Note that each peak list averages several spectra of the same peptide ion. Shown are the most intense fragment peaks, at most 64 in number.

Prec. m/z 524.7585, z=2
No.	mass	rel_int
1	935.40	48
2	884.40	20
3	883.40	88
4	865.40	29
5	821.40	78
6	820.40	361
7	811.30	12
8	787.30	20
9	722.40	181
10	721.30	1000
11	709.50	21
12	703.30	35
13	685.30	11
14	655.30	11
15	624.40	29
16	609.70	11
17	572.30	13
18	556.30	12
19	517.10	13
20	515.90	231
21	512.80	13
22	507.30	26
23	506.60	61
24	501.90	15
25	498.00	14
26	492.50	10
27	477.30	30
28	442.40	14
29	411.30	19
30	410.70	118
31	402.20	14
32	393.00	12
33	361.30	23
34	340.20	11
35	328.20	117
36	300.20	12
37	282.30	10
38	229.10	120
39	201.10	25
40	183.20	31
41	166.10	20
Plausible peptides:
1. IDVPFHSSF: almost certain, 99%
Explained intensity: 88%; Cleavages seen: 7 of 8; Protein: Fatty acid synthase subunit beta (fas1, Q9UUG0); Species: Schizosaccharomyces pombe; Order not shown by the fragments: none
Annotation:
166.10,y1
340.20,y3
477.30,y4
624.40,y5
721.30,y6
361.30,y6++
820.40,y7
410.70,y7++
935.40,y8
229.10,b2
328.20,b3
572.30,b5
709.50,b6
883.40,b8
703.30,y6-H2O
865.40,b8-H2O
201.10,a2
515.90,p-H2O++
722.40,y6 13C
821.40,y7 13C
884.40,b8 13C

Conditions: Organism: Schizosaccharomyces pombe. Fragmentation method: CID. Fragment tolerance: 0.5 m/z.